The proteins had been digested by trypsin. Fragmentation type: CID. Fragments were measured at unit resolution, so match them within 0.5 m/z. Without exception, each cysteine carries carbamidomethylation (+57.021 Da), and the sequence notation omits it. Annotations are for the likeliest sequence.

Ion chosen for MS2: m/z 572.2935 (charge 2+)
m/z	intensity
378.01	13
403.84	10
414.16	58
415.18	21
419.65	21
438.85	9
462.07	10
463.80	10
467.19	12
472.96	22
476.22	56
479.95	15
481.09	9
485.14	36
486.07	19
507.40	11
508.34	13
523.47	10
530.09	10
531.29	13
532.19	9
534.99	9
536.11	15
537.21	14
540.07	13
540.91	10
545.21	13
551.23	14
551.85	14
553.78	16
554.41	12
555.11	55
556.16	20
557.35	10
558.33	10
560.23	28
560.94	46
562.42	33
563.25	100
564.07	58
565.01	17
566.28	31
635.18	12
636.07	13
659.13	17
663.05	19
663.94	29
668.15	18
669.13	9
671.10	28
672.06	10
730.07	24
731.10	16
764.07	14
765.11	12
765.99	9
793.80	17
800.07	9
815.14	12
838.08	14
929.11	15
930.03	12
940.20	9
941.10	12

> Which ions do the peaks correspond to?
y_4 = 414.16, y_5 = 485.14, y_6 = 671.10, y_7 = 800.07, y_8 = 929.11, b_4 = 472.96, b_5 = 659.13, b_6 = 730.07, prec-H2O 2+ = 563.25, y_4 isotope = 415.18, y_6 isotope = 672.06

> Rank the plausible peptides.
ITEEWAPAAR
Chance of being right: 99%

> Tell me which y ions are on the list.
y4, y5, y6, y7 and y8.

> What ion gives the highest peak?
m/z 563.25, ion prec-H2O 2+, the whole peptide after loss of water.

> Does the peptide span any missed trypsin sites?
It has none.

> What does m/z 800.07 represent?
m/z 800.07 is due to y_7, that is, the last 7 residues (EWAPAAR), charge 1+.